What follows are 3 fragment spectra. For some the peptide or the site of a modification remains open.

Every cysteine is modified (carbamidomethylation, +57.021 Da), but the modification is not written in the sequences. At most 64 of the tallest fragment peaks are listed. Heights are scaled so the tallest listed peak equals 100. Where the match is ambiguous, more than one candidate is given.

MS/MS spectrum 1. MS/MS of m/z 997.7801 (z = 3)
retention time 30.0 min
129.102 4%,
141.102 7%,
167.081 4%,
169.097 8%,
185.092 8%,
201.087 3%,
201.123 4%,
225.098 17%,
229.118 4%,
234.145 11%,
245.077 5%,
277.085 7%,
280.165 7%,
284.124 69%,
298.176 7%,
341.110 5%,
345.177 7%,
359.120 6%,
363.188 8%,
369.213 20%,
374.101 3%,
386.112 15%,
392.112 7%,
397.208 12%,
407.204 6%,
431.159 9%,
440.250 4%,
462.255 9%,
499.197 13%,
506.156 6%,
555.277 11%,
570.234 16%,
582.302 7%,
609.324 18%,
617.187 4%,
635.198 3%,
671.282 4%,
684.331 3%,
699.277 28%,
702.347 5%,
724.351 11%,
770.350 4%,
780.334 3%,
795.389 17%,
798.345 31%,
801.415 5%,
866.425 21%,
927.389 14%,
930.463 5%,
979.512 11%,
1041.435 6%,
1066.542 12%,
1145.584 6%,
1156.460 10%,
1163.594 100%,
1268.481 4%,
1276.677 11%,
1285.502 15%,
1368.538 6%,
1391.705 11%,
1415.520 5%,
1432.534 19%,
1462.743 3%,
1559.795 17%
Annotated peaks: no assignments
Putative peptide: unknown

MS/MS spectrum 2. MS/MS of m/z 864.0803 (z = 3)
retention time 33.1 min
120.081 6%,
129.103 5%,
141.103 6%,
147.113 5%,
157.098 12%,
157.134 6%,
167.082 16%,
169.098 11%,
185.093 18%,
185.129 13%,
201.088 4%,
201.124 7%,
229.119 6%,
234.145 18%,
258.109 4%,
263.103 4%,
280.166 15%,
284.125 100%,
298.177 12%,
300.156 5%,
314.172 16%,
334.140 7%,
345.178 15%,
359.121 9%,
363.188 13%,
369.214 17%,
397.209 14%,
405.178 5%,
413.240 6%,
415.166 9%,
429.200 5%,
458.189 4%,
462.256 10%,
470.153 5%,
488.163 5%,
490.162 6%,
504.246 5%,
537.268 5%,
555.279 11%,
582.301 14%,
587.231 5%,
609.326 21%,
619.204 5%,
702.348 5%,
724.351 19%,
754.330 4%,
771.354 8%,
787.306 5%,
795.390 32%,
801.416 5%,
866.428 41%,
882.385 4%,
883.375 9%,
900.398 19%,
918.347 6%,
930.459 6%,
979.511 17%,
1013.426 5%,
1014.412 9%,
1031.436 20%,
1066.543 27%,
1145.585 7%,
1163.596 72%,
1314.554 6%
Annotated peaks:
F immonium	120.081
y(1)-18	129.103
int PA-28	141.103
y(1)	147.113
int PS-28	157.098
a(2)	157.134
int PS-18	167.082
int PA	169.098
int PS	185.093
b(2)	185.129
int AE	201.088
int SL	201.124
int EV	229.119
y(2)	234.145
int AAD	258.109
int DF	263.103
int LPS-18	280.166
int PAD	284.125
int LPS	298.177
int AEV	300.156
b(3)	314.172
int ADF	334.140
y(3)-18	345.178
int END	359.121
y(3)	363.188
int PSLA	369.214
int PADL	397.209
int AADF	405.178
b(4)	413.240
int MPAD	415.166
int AEVE	429.200
int VEND	458.189
y(4)	462.256
int ENDE	488.163
int NDEM	490.162
int PSLAAD	555.279
y(11)^2+	582.301
y(5)	609.326
y(6)	724.351
b(7)-17	754.330
b(7)	771.354
y(7)	795.390
y(8)	866.428
b(8)-18	882.385
b(8)-17	883.375
b(8)	900.398
y(9)	979.511
b(9)-18	1013.426
b(9)-17	1014.412
b(9)	1031.436
y(10)	1066.543
y(11)-18	1145.585
y(11)	1163.596
b(12)	1314.554
Putative peptide: IAEVENDEMPADLPSLAADFVESK, probability 0.99

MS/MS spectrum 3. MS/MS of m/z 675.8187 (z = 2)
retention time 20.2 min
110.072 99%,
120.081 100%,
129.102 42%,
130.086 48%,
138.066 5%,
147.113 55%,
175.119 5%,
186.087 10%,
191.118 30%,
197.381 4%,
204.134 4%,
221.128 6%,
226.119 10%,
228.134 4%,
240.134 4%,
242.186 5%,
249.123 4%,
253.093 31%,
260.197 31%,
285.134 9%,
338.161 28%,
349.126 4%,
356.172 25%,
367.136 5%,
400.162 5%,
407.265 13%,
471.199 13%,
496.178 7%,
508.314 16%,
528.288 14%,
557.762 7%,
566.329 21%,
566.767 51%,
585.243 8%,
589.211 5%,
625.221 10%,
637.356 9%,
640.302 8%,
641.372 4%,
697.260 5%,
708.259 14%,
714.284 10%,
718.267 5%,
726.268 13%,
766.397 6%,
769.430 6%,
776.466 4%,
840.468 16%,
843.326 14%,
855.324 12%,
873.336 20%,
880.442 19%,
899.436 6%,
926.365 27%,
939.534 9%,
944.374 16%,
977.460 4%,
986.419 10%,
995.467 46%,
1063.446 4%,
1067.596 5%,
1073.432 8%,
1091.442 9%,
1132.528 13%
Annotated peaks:
H immonium	110.072
F immonium	120.081
y(1)-18	129.102
y(1)-17	130.086
y(1)	147.113
a(2)	191.118
int TF-28	221.128
y(2)-18	242.186
int TF	249.123
int HD	253.093
y(2)	260.197
int FH	285.134
b(3)-18	338.161
b(3)	356.172
int HDN	367.136
int FHD	400.162
y(3)	407.265
b(4)	471.199
int HDNE	496.178
y(4)	508.314
y(9)-18^2+	557.762
y(9)^2+	566.767
b(5)	585.243
y(5)	637.356
y(10)^2+	640.302
b(6)-17	697.260
b(6)	714.284
y(6)	766.397
b(7)	843.326
y(7)	880.442
b(8)-18	926.365
b(8)	944.374
y(8)-18	977.460
y(8)	995.467
a(9)	1063.446
b(9)-18	1073.432
b(9)	1091.442
y(9)	1132.528
Putative peptide: AFHDNEETFLK, probability 0.99

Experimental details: In terms of species, the sample is from Homo sapiens. Sputum solubilised with DTT in PBS, centrifuged; RapiGest, iodoacetamide alkylation, trypsin digestion, Evotip C18 desalting; label-free nano-LC-MS/MS on Q Exactive HF, 35 min gradient, data-dependent top-16 HCD, positive mode. Peptides were generated by digestion with trypsin. Spectrometer: Q Exactive HF.